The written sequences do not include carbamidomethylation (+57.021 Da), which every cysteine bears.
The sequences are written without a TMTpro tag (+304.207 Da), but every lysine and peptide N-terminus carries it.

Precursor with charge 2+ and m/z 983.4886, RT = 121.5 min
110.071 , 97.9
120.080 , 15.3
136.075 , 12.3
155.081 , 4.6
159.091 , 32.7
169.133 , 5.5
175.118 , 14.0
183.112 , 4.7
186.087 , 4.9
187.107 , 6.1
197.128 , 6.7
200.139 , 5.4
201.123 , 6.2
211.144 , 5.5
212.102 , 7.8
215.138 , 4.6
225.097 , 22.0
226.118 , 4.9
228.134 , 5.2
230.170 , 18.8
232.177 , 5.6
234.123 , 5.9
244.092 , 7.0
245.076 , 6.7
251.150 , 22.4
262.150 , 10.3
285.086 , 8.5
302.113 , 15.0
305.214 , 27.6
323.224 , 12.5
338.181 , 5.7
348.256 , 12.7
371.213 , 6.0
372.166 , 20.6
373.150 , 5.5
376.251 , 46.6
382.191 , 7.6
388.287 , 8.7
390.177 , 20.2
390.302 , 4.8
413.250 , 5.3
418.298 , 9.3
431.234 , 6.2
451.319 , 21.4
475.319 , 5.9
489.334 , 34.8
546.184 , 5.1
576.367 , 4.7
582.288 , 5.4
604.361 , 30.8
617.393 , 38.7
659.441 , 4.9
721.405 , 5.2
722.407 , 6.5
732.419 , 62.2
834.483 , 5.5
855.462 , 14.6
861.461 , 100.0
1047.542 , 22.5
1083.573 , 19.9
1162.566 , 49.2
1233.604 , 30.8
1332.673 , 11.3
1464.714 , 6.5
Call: ALQDEWDAVMLHSF [high, 99%]
Chemical formula: C83[13C]7H133N19[15N]2O26S; Cleavages seen: 10 of 13; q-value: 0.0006; Taxon: Mus musculus
Assigned peaks:
ion	m/z
b5	861.461
imm(H)	110.071
b4	732.419
b7	1162.566
b1	376.251
b3	617.393
b2	489.334
imm(W)	159.091
b8	1233.604
intact tag	305.214
b6	1047.542
internal LH	251.150
internal HS	225.097
y3-H2O	372.166
y3	390.177
imm(F)	120.080
internal WD	302.113
a1	348.256
b9	1332.673
internal MLH	382.191
internal QD	244.092
internal DE	245.076
internal LHS	338.181
internal WDA	373.150
internal DEWD	546.184

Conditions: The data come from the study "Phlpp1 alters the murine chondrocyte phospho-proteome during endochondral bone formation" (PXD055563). Sample source (organism): Mus musculus. Sample conditions: material: chondrocytes; extract: total protein (unenriched); fraction: 12. The sample was digested using trypsin. The instrument was Orbitrap Fusion Lumos.